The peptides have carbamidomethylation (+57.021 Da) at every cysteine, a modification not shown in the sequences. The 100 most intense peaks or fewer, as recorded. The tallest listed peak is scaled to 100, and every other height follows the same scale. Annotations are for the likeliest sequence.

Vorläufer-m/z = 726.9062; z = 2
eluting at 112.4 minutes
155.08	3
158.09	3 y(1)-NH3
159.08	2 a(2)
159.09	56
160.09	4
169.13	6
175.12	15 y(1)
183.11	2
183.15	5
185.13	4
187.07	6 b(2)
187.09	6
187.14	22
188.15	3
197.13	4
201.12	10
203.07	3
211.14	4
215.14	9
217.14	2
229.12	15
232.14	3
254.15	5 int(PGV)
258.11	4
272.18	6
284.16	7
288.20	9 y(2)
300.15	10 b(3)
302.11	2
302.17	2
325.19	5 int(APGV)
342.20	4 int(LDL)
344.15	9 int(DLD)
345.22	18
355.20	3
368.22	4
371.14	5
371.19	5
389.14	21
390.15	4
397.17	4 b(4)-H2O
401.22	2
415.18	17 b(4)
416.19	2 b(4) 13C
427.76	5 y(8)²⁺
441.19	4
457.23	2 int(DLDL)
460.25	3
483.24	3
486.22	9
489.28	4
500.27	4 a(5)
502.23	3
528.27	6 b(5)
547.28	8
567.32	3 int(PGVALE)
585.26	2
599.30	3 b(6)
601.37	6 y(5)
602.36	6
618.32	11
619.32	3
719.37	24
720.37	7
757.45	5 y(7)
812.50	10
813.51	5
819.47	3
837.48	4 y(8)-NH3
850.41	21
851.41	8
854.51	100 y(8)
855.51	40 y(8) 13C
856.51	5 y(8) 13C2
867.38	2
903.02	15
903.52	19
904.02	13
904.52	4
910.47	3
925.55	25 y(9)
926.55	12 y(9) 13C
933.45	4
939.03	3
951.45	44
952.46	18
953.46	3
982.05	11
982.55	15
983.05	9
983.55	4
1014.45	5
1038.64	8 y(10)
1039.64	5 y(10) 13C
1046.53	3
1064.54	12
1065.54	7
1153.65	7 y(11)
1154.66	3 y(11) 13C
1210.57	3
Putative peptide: ADLDLAPGVALELR
Certainty: high, 99%
Modifications: none
Monoisotopic mass: 1451.7984 Da
Precursor error: -0.4 ppm
Explained intensity: 37%
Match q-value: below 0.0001
Species: Ruegeria pomeroyi
Neutral mass: 1451.798 Da
Looks chimeric with: SDWLTMTASDLGR/2 at m/z 726.84, with 203.07 b(2) | 232.14 y(2) | 345.22 y(3) | 389.14 b(3) | 460.25 y(4) | 502.23 b(4) | 547.28 y(5) | 618.32 y(6) | 719.37 y(7) | 850.41 y(8) | 951.45 y(9) | 1064.54 y(10)

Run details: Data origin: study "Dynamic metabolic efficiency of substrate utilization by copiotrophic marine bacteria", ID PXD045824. Species listed for the study: Alteromonas macleodii and Ruegeria pomeroyi DSS-3. The sample: strain: DSS-3; material: cells; medium: acetate. The protease here was trypsin. Measured on Orbitrap Fusion.